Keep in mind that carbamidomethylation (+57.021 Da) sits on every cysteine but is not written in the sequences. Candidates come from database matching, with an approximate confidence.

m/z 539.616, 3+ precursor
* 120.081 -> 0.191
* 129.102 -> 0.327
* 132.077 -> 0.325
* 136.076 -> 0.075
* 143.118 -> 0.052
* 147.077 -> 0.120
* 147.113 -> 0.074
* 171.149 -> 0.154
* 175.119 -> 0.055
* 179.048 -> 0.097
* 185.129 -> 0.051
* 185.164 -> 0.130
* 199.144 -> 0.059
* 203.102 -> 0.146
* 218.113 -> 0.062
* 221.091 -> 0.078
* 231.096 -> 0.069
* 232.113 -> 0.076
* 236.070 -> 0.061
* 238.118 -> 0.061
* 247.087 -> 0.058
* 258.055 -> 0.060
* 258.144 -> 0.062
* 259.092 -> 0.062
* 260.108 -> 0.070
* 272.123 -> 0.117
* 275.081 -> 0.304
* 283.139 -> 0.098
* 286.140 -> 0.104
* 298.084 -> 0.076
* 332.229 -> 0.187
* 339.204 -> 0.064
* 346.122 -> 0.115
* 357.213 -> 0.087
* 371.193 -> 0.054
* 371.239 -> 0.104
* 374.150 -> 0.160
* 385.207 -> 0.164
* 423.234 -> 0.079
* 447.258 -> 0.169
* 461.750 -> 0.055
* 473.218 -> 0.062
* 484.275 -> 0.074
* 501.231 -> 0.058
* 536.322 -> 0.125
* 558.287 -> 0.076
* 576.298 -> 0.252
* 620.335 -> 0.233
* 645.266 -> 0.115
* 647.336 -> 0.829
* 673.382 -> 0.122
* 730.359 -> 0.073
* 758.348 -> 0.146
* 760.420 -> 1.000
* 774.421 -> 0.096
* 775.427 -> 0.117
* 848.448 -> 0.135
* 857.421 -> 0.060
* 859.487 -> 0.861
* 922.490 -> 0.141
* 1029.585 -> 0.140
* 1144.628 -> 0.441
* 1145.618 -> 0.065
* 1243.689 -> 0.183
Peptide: LETIGEDVLGWWAK
Estimated confidence: 90%
Chemical formula: C76H113N17O22
Monoisotopic mass: 1615.8246 Da
Intensity explained: 36%
Backbone bonds with an ion: 4 of 13
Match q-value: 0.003
Protein match: Mannose-1-phosphate guanyltransferase (SMACR_07787, A0A8S8ZMK7)
Neutral mass: 1615.826 Da
Order not shown by the fragments: L1-D7, G10-A13
Fragment annotation: 129.102 y1-H2O; 147.113 y1; 385.207 internal DVLG; 647.336 y5; 730.359 a7; 758.348 b7; 760.420 y6; 857.421 b8; 859.487 y7

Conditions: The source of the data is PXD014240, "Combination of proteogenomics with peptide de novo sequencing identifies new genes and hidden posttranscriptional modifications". The origin of the sample is Sordaria macrospora. The sample: strain: R19027 (wild type); genotype: wild type; genome: PRJNA391581; material: mycelium; time: 7 days; medium: BMM liquid medium; method: trypsin digestion, pH 8. The peptides come from proteins digested with trypsin.